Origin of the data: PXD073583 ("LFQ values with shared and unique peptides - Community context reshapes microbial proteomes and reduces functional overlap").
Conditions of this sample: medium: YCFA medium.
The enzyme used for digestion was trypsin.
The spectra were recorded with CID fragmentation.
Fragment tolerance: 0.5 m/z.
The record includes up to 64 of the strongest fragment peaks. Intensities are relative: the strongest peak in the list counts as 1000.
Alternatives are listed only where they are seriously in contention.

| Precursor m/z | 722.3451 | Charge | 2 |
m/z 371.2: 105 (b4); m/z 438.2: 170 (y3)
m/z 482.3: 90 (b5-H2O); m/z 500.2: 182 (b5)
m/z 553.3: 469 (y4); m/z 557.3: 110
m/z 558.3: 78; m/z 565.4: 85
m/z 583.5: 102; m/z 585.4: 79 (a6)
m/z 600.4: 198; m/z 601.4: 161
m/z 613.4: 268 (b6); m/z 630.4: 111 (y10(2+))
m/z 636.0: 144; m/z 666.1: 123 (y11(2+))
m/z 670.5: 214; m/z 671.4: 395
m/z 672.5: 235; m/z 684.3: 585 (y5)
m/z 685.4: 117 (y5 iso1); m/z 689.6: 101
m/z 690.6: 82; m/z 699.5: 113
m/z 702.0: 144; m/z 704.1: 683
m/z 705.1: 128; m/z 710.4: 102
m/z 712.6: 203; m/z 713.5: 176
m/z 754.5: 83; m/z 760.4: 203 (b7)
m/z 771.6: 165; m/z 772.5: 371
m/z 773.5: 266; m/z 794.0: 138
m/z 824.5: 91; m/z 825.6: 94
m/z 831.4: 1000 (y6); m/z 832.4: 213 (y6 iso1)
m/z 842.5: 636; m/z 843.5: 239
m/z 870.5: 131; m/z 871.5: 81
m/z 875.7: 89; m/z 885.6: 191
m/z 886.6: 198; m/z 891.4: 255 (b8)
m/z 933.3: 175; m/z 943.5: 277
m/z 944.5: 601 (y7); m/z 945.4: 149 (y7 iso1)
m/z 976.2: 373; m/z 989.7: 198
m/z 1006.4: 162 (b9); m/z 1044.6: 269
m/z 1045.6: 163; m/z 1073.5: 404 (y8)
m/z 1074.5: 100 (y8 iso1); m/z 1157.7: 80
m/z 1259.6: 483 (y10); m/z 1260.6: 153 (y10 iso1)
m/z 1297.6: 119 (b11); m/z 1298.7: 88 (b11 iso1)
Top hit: LAGEELFMDYQK
Assignment confidence: 99%
Calculated monoisotopic mass: 1442.6752 Da | Share of listed intensity explained: 45% | Cleavages seen: 9 of 11 | Taxon: Butyrivibrio fibrisolvens